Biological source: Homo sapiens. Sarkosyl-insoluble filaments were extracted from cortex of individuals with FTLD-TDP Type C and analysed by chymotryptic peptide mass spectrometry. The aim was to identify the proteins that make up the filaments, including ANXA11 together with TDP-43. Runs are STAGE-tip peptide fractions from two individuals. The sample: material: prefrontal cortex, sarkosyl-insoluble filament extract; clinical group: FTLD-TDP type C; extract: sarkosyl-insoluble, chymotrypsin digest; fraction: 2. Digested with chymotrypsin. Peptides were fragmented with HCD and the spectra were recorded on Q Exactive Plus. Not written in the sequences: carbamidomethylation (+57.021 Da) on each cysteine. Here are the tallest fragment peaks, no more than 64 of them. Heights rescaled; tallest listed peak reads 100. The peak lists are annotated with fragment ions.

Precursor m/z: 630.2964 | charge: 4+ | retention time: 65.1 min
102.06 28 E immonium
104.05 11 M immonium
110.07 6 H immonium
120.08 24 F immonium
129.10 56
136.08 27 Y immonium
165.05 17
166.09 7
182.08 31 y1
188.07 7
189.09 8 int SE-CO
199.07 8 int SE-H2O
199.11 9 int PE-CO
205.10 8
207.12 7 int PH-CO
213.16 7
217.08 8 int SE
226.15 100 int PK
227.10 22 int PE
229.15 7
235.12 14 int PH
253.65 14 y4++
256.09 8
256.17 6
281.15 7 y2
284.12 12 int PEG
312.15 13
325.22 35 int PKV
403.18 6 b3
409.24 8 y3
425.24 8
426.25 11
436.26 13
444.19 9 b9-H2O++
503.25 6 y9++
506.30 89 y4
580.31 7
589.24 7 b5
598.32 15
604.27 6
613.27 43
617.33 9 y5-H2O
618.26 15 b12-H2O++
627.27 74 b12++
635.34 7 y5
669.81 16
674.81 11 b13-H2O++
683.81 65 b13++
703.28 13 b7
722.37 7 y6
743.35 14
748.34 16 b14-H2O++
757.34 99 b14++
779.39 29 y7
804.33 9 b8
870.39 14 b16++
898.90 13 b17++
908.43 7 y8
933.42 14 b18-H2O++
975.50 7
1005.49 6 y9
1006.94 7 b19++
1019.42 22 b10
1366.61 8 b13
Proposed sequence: MDRGEGGTTNPHIFPEGSEPKVY
How sure: almost certain, 99%
PTMs: none
Precursor mass error: -1.2 ppm
Bond coverage: 16 of 22
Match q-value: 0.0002
Protein match: Ubiquitin thioesterase OTUB1 (OTUB1, Q96FW1)
Species: Homo sapiens
Measured neutral mass: 2517.156 Da